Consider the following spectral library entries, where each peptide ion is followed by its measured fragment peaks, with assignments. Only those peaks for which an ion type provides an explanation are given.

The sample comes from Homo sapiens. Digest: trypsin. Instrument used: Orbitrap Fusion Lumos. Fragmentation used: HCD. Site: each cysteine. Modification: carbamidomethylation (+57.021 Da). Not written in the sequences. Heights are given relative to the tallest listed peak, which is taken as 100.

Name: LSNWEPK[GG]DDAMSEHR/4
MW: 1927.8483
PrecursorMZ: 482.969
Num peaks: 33
159.091 41 imm W
173.128 14 a2+
175.118 22 y1+
201.123 18 b2+
202.082 15 internal SN
231.061 8 internal DD
264.628 9 y4++
273.135 21 internal NW-CO
297.157 12 b3-H2O+
301.131 7 internal NW
302.100 8 internal DDA
312.178 50 y2+
315.166 14 b3+
316.129 12 internal WE
330.150 9 y5++
340.198 13 internal PK[GG]
388.160 8 internal SNW
430.172 9 internal NWE
433.862 17 y10+++
441.219 13 y3+
480.694 13 y8++
528.254 100 y4+
570.250 13 internal PK[GG]DD
601.766 16 y9++
641.289 45 y5-H2O+
650.293 100 y10++
659.294 38 y5+
705.812 19 y11-H2O++
730.334 22 y6+
772.327 7 internal PK[GG]DDAM
845.357 16 y7+
960.384 36 y8+
1202.530 7 y9+
Probability: 99%